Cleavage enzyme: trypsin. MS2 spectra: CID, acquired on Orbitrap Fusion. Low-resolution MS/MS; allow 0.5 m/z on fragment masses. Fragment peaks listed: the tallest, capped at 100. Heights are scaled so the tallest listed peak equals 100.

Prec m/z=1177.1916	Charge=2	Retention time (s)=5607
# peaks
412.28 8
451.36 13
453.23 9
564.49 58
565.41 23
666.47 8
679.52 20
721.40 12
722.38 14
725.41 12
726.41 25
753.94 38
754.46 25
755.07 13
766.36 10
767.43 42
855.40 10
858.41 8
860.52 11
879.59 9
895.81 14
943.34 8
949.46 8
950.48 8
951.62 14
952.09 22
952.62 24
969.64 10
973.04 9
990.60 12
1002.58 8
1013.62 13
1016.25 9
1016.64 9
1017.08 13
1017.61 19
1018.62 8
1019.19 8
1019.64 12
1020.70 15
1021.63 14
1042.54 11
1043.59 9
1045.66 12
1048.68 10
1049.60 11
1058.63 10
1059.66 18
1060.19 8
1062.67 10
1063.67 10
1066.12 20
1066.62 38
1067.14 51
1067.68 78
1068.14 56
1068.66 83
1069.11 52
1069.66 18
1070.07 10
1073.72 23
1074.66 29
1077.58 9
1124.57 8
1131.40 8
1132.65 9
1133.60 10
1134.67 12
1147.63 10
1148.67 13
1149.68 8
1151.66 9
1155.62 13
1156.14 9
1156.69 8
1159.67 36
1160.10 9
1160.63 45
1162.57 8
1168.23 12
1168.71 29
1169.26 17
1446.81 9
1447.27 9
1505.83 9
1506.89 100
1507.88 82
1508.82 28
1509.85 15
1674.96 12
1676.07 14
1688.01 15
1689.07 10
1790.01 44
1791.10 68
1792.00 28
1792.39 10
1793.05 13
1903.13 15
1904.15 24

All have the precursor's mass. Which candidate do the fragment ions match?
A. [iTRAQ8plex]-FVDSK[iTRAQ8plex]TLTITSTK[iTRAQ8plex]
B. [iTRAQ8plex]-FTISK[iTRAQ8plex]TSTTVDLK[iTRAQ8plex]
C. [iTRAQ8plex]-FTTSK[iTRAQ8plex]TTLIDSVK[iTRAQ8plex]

Option B.

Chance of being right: 99%
Explained peaks: [(451.36, "y1"), (564.49, "y2"), (679.52, "y3"), (879.59, "y5"), (1067.68, "y7"), (1688.01, "y10"), (951.62, "y12(2+)"), (666.47, "b3"), (1674.96, "b10"), (1790.01, "b11"), (1903.13, "b12"), (1151.66, "y8-NH3"), (725.41, "a4"), (1168.71, "y8 or b5-NH3"), (1168.23, "parent-H2O(2+)"), (565.41, "y2 isotope"), (1676.07, "b10 isotope"), (1689.07, "y10 isotope")]